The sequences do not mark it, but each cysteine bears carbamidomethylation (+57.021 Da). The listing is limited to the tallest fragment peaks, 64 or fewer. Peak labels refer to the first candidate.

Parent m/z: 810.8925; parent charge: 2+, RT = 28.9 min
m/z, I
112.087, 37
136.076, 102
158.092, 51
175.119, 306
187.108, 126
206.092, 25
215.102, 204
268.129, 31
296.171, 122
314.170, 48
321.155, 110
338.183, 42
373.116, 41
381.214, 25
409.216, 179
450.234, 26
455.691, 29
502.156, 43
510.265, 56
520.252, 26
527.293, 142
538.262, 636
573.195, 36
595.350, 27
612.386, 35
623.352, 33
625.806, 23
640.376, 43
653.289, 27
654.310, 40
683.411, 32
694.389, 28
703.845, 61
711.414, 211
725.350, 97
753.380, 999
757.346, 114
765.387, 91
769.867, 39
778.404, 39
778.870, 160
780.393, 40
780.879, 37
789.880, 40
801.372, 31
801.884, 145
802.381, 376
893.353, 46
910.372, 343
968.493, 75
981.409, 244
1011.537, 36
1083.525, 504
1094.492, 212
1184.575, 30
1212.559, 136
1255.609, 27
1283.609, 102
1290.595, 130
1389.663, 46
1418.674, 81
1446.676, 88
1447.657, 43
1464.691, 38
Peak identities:
  175.119 y1 +R
  338.183 y2 +Y
  409.216 y3 +A
  538.262 y4 +E
  653.289 y5 +D
  910.372 y7 +PC
  455.691 y7^2
  981.409 y8 +A
  1094.492 y9 +I
  625.806 y10^2 +R
  654.310 y11^2 +G
  703.845 y12^2 +V
  753.380 y13^2 +V
  215.102 b2 +DV
  314.170 b3 +V
  527.293 b5 +GR
  640.376 b6 +I
  711.414 b7 +A
  968.493 b9 +PC
  1083.525 b10 +D
  1212.559 b11 +E
  1283.609 b12 +A
  1446.676 b13 +Y
  158.092 y1-17
  321.155 y2-17
  520.252 y4-18
  893.353 y7-17
  1290.595 y11-17
  1389.663 y12-17
  510.265 b5-17
  623.352 b6-17
  694.389 b7-17
  187.108 a2
  612.386 a6
  1184.575 a11
  1255.609 a12
  1418.674 a13
  801.884 precursor-18^2
  802.381 precursor-17^2
  373.116 internal-PCD
  502.156 internal-PCDE
  573.195 internal-PCDEA
  112.087 R-17 immonium
  136.076 Y immonium
Call: DVVGRIAPCDEAYR
Probability correct: 99%
Formula: C68H109N21O23S; Bond coverage: 12 of 13; Residues whose order the peaks leave open: P8-C9

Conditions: Sample details: run type: standard. Spectra were acquired by HCD fragmentation. Source: synthetic peptides.